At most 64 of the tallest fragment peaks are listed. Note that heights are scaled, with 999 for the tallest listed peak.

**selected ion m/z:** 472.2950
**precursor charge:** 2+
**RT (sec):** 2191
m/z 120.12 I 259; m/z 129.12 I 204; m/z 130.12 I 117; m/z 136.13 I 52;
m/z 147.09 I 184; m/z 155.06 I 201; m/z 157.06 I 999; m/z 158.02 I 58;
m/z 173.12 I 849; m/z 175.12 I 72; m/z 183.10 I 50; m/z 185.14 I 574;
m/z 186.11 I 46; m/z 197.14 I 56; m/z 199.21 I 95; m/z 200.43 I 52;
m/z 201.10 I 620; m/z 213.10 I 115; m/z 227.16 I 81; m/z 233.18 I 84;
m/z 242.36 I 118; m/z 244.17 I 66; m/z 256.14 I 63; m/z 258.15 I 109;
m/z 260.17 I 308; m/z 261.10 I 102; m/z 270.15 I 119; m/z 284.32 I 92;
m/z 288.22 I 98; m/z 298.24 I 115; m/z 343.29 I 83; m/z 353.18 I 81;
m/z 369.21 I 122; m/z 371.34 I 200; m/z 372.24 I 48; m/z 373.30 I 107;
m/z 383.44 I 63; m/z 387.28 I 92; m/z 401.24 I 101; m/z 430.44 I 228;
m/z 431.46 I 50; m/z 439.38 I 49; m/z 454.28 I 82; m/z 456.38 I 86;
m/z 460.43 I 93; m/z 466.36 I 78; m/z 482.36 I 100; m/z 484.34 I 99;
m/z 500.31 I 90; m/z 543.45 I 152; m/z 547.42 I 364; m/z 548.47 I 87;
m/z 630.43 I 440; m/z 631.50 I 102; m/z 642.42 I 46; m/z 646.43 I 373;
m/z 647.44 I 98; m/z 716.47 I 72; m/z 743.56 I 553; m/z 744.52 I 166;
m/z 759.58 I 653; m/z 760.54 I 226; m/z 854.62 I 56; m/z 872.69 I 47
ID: AELSLGLLK
Probability: 0.99
Modifications: none
Calculated monoisotopic mass: 942.5750 Da
Intensity explained: 38%
Bonds covered: 8 of 8
Protein: Small heat shock protein ibp (ibp, P57640)
Protein positions: 119-127
Order taken from the database: none
Annotation: y1 (147.09), y2 (260.17), y3 (373.30), y4 (430.44), y5 (543.45), y6 (630.43), y7 (743.56), y8 (872.69), b2 (201.10), b4 (401.24), y1-H2O (129.12), y8-H2O (854.62), b2-H2O (183.10), a2 (173.12), y4 iso1 (431.46), y6 iso1 (631.50), y7 iso1 (744.52)

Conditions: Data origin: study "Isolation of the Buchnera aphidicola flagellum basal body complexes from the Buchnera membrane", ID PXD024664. The material is from Buchnera aphidicola str. APS (Acyrthosiphon pisum). Buchnera cells isolated from pea aphids, lysed (lysozyme, EDTA, Triton, DNase), pH 10, 5000g spins, 30,000g pellet in TET buffer; SDS-PAGE bands excised; C18 nanoLC-MS/MS on Orbitrap Fusion, HCD; SEQUEST/Proteome Discoverer. Sample details: strain: APS (symbiont of Acyrthosiphon pisum); material: Buchnera cells isolated from pea aphids; host: Acyrthosiphon pisum line LSR1, 4th instar. Enzyme used for proteolysis: trypsin. The measurements were made on Orbitrap Fusion. Low-resolution MS/MS; allow 0.5 m/z on fragment masses.